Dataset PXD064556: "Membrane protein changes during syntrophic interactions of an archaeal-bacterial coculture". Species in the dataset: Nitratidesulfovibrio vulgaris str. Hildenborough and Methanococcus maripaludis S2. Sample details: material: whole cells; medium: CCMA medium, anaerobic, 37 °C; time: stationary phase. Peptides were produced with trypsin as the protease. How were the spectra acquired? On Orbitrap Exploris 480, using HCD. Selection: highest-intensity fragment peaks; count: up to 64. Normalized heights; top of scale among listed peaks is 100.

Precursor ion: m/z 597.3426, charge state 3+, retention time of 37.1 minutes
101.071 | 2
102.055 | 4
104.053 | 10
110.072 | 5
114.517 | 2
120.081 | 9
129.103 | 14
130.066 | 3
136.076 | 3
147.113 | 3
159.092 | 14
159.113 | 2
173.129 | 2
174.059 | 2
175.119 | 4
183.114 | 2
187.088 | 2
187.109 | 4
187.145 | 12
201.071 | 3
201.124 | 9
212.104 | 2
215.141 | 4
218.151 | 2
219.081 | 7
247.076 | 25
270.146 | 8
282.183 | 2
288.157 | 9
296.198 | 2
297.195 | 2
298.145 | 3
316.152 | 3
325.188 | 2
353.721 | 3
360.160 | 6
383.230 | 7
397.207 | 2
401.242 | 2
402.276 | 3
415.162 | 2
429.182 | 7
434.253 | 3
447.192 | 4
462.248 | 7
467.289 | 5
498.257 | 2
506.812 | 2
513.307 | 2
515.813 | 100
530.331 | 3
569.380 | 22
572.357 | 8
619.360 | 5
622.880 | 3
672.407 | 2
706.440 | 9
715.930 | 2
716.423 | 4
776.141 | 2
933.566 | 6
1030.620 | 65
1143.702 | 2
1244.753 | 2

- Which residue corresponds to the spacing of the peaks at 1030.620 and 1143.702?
  They sit 113.082 apart, and that matches leucine or isoleucine (L/I) (residue mass 113.084).

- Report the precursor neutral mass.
  M = (m/z − 1.00728) × 3 = 1789.006 Da.

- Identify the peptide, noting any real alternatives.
  1. MDLSVTIPGGLHPLALR (prob. 99%)

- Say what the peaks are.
  y10++ at 515.813, y10 at 1030.620, b2 at 247.076, y5 at 569.380, internal TI-CO at 187.145, imm(M) at 104.053, internal SVT at 288.157, y6 at 706.440, internal LS at 201.124, internal SVT-H2O at 270.146, y11++ at 572.357, b4-H2O at 429.182, internal PGGLH at 462.248, a2 at 219.081, b3 at 360.160, y9 at 933.566, imm(H) at 110.072, y9++ at 467.289, internal TI at 215.141, y1 at 175.119, b4 at 447.192, internal SV at 187.109, y12++ at 622.880, internal DLS at 316.152, y6++ at 353.721, internal IPGG at 325.188, y12 at 1244.753, internal LSVT at 401.242, internal LS-H2O at 183.114, internal LS-CO at 173.129, y14++ at 715.930, y11 at 1143.702, internal SV-CO at 159.113, internal PGG at 212.104, internal PLA at 282.183

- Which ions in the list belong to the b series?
  b2, b3 and b4.

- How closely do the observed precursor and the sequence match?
  The error is +7.8 ppm, given a calculated m/z of 597.3380.